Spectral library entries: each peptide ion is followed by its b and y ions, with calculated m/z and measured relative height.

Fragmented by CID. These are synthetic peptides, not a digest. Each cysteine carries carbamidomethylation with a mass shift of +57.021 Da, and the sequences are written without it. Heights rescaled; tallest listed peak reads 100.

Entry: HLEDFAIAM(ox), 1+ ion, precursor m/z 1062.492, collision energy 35
350.174,1 y3|380.193,2 b3|495.220,8 b4
568.280,3 y5|642.288,12 b5|683.307,2 y6
713.325,41 b6|812.349,2 y7|826.409,100 b7
897.446,85 b8|925.434,1 y8

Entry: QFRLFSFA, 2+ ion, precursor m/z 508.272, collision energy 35
237.123,23 y2|276.134,2 b2|324.155,12 y3
346.698,2 b5^2+|390.214,5 b6^2+|432.235,14 b3
444.242,2 y7^2+|463.748,100 b7^2+|471.224,15 y4
545.319,4 b4|584.308,6 y5|692.388,19 b5
740.409,11 y6|779.420,20 b6|926.488,3 b7

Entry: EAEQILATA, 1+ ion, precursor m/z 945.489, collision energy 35
330.130,1 b3|458.188,2 b4|571.272,11 b5
616.366,3 y6|684.356,25 b6|745.409,2 y7
755.393,68 b7|856.441,100 b8

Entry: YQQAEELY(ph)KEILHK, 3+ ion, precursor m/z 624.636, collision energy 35
284.172,3 y2|292.129,40 b2|320.195,1 y5^2+
384.242,1 y6^2+|397.256,6 y3|420.188,8 b3
491.225,5 b4|505.757,4 y7^2+|510.340,6 y4
562.299,11 y8^2+|639.382,4 y5|681.784,4 b10^2+
691.342,16 y10^2+|726.860,41 y11^2+|738.326,4 b11^2+
749.310,5 b6|767.477,2 y6|790.890,100 y12^2+
854.919,11 y13^2+|862.394,3 b7|863.398,16 b13^2+
1010.507,2 y7|1105.424,2 b8

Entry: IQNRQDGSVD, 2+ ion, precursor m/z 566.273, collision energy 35
233.113,44 y2|242.150,29 b2|320.145,6 y3
377.167,14 y4|378.193,3 b6^2+|388.680,3 y7^2+
406.704,3 b7^2+|445.702,6 y8^2+|450.220,14 b8^2+
492.194,11 y5|499.754,100 b9^2+|509.731,17 y9^2+
512.294,14 b4|620.252,3 y6|640.353,16 b5
755.379,41 b6|776.353,8 y7|812.401,16 b7
890.396,48 y8|899.433,51 b8|998.501,3 b9

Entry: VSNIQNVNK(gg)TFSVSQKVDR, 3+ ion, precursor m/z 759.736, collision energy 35
259.158,1 y4^2+|290.146,3 y2|301.151,6 b3
366.704,2 y6^2+|389.214,3 y3|414.235,7 b4
416.238,1 y7^2+|459.754,4 y8^2+|517.309,5 y4
533.288,3 y9^2+|542.293,3 b5|556.296,3 b9^2+
583.812,11 y10^2+|606.820,3 b10^2+|645.368,8 y5
656.336,5 b6|680.354,6 b11^2+|704.881,7 y11^2+
732.400,19 y6|773.405,2 b13^2+|811.436,14 y13^2+
816.921,3 b14^2+|831.468,7 y7|868.458,74 y14^2+
869.448,10 b8|880.950,2 b15^2+|918.500,10 y8
932.487,100 y15^2+|944.997,2 b16^2+|989.029,37 y16^2+
994.532,4 b17^2+|1046.051,23 y17^2+|1052.045,11 b18^2+
1065.569,6 y9|1089.567,5 y18^2+|1111.585,2 b9
1166.616,4 y10

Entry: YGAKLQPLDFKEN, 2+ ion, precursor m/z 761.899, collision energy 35
262.103,2 y2|292.129,3 b3|390.198,9 y3
420.224,13 b4|533.308,22 b5|537.267,50 y4
567.303,1 b10^2+|616.338,13 y10^2+|631.351,12 b11^2+
652.294,27 y5|661.367,80 b6|680.367,4 y12^2+
695.872,100 b12^2+|862.430,98 y7|871.504,19 b8
986.531,68 b9|990.489,7 y8|1103.573,15 y9
1133.599,21 b10|1261.694,12 b11

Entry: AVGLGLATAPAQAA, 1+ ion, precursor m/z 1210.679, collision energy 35
457.241,69 y5|511.324,4 b6|528.278,27 y6
582.361,13 b7|629.325,22 y7|683.409,11 b8
700.362,11 y8|754.446,100 b9|813.446,4 y9
851.499,2 b10|870.468,16 y10|922.536,9 b11
983.552,9 y11|1040.573,47 y12|1050.594,42 b12
1121.631,76 b13